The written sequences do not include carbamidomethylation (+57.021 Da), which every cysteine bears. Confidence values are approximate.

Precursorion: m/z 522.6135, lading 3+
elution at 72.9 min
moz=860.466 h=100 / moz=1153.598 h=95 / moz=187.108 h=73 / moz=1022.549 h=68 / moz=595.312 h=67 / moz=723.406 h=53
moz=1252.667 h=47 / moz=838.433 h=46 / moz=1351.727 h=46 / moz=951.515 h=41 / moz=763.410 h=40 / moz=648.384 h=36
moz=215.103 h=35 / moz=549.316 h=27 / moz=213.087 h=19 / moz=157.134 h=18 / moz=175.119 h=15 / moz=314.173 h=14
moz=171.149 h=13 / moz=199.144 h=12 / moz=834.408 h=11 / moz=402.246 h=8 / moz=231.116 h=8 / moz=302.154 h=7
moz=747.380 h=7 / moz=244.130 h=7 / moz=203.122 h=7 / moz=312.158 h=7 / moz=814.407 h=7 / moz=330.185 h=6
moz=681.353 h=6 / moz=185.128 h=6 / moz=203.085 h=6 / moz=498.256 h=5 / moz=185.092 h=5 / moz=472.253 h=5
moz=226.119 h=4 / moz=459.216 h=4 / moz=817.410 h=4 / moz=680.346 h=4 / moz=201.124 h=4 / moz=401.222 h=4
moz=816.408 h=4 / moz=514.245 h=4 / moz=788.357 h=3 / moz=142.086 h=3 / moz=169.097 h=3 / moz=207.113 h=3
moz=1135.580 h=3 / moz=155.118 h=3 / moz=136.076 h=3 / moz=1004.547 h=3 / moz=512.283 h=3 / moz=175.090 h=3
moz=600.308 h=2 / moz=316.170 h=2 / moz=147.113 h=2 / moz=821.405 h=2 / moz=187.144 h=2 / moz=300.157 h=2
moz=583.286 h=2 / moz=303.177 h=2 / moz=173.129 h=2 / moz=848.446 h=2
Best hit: DVVVMALDKPWHR
Certainty: 0.99
Mods: none
Elemental formula: C71H112N20O18S
Mass error: +0.2 ppm
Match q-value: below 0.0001
Protein: LIM zinc-binding domain-containing protein (g.16566, A0A1B6FL25)
Residues: 84-96
Order not fixed by the main ion series: D1-V2, W11-H12
Assigned peaks:
moz=860.466 h=100 ann=? / moz=1153.598 h=95 ann=y9 / moz=187.108 h=73 ann=a2 / moz=1022.549 h=68 ann=y8 / moz=595.312 h=67 ann=y4 / moz=723.406 h=53 ann=y5
moz=1252.667 h=47 ann=y10 / moz=838.433 h=46 ann=y6 / moz=1351.727 h=46 ann=y11 / moz=951.515 h=41 ann=y7 / moz=763.410 h=40 ann=? / moz=648.384 h=36 ann=?
moz=215.103 h=35 ann=b2 / moz=549.316 h=27 ann=? / moz=213.087 h=19 ann=? / moz=157.134 h=18 ann=AL-CO internal / moz=175.119 h=15 ann=y1 / moz=314.173 h=14 ann=b3
moz=171.149 h=13 ann=VV-CO internal / moz=199.144 h=12 ann=VV internal / moz=834.408 h=11 ann=? / moz=402.246 h=8 ann=? / moz=231.116 h=8 ann=VM internal / moz=302.154 h=7 ann=VMA internal
moz=747.380 h=7 ann=? / moz=244.130 h=7 ann=DK internal / moz=203.122 h=7 ann=VM-CO internal / moz=312.158 h=7 ann=? / moz=814.407 h=7 ann=? / moz=330.185 h=6 ann=VVM internal
moz=681.353 h=6 ann=? / moz=185.128 h=6 ann=AL internal / moz=203.085 h=6 ann=MA internal / moz=498.256 h=5 ann=y3 / moz=185.092 h=5 ann=? / moz=472.253 h=5 ann=?
moz=226.119 h=4 ann=? / moz=459.216 h=4 ann=? / moz=817.410 h=4 ann=? / moz=680.346 h=4 ann=? / moz=201.124 h=4 ann=? / moz=401.222 h=4 ann=VVMA internal
moz=816.408 h=4 ann=? / moz=514.245 h=4 ann=? / moz=788.357 h=3 ann=? / moz=142.086 h=3 ann=? / moz=169.097 h=3 ann=? / moz=207.113 h=3 ann=?
moz=1135.580 h=3 ann=y9-H2O / moz=155.118 h=3 ann=? / moz=136.076 h=3 ann=? / moz=1004.547 h=3 ann=y8-H2O / moz=512.283 h=3 ann=? / moz=175.090 h=3 ann=MA-CO internal
moz=600.308 h=2 ann=? / moz=316.170 h=2 ann=MAL internal / moz=147.113 h=2 ann=? / moz=821.405 h=2 ann=y6-NH3 / moz=187.144 h=2 ann=? / moz=300.157 h=2 ann=ALD internal
moz=583.286 h=2 ann=? / moz=303.177 h=2 ann=? / moz=173.129 h=2 ann=? / moz=848.446 h=2 ann=?

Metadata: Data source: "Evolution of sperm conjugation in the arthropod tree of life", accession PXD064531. Conditions of this sample: organism: Cuerna striata; material: spermatostyles (pooled from several males); extract: SDS-PAGE gel slice, in-gel tryptic digest; fraction: gel slice 2. Proteins were proteolysed with trypsin. MS instrument: Orbitrap Fusion Lumos.